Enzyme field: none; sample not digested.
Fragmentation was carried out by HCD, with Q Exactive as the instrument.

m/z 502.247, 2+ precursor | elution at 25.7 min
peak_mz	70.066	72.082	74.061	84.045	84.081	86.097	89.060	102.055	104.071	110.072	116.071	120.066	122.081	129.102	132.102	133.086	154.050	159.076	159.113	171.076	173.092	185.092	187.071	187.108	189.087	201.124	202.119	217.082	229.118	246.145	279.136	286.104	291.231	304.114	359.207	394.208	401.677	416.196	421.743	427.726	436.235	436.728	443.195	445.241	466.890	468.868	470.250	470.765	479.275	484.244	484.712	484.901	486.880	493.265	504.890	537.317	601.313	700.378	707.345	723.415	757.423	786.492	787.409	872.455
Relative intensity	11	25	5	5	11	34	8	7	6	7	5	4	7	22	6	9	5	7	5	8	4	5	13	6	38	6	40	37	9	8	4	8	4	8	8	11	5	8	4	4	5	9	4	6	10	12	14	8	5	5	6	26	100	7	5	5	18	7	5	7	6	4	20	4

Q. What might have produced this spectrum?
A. {"SESVGKHM[+15.9949]L": 0.99}

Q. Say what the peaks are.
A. 72.08 imm V, 84.05 imm E-18, 84.08 imm K-17, 86.10 imm L/I, 102.06 imm E, 110.07 imm H, 132.10 y1, 189.09 a2, 217.08 b2, 279.14 y2, 286.10 b3-18, 304.11 b3, 394.21 y7(2+), 416.20 y3, 470.25 parent-64(2+), 537.32 y5-64, 601.31 y5, 700.38 y6, 707.35 b7-18, 723.42 y7-64, 787.41 y7

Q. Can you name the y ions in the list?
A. y1, y2, y3, y5, y6 and y7.

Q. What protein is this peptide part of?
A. UBX domain-containing protein 7 (UBXN7, O94888), residues 27 to 35.

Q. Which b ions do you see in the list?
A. b2 and b3.

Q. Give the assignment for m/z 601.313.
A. Ion y5 is the peak at m/z 601.313: the last 5 residues (GKHML), charge 1+.